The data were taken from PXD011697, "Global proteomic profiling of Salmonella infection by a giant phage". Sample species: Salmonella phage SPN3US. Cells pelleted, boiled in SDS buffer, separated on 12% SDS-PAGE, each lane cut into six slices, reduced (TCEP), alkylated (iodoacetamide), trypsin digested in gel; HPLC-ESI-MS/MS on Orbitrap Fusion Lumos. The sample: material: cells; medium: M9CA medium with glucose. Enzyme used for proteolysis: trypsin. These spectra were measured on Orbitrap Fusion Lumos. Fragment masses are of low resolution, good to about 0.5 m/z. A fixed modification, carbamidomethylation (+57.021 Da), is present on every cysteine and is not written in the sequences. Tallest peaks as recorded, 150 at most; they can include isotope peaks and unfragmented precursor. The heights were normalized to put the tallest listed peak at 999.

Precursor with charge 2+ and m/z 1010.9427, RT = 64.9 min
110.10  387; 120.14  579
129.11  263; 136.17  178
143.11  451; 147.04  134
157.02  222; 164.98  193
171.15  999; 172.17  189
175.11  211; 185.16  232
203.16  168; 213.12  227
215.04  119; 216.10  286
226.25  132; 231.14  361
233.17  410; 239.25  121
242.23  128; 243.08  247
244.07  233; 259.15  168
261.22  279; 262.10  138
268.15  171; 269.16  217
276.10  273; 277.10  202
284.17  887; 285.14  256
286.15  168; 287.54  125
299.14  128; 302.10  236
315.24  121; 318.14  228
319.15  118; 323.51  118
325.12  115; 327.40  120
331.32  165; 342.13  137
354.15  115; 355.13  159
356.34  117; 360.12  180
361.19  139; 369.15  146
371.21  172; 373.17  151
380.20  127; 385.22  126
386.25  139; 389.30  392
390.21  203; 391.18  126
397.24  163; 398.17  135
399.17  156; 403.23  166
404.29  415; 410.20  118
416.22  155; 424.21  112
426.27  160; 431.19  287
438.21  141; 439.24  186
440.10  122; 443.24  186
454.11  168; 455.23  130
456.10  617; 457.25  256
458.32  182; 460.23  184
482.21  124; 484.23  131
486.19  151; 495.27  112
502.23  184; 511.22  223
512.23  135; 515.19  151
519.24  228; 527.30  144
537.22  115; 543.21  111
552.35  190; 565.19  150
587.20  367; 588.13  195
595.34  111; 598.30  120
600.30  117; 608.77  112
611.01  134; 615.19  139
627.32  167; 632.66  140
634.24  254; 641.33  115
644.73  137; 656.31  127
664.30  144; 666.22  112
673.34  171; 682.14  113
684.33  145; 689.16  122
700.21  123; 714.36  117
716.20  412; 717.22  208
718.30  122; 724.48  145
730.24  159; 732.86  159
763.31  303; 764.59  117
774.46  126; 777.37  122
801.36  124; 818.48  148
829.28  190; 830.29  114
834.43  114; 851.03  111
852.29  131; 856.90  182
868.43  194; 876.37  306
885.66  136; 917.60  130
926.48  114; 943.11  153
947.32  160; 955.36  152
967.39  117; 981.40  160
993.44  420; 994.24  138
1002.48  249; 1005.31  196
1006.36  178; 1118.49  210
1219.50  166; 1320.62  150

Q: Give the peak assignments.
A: 110.10 Imm-H, 120.14 Imm-F, 143.11 a(2), 171.15 b(2), 284.17 b(3), 302.10 y(3)-NH3, 403.23 a(4), 431.19 b(4), 456.10 y(4), 457.25 y(4) 13C, 587.20 y(5), 656.31 b(6)-NH3, 673.34 b(6), 716.20 y(6), 717.22 y(6) 13C, 829.28 y(7), 830.29 y(7) 13C, 1219.50 y(10)

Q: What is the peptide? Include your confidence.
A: AVLFQNEM[Oxidation]ENLEMHNEG (near certain, 99%)

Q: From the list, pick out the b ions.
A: b2, b3, b4 and b6.

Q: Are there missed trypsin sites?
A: No, none.

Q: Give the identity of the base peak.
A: m/z 171.15 is identified as b(2), representing the first 2 residues (AV), charge 1+.

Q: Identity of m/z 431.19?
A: Peak at m/z 431.19, assigned b(4): the first 4 residues (AVLF), charge 1+.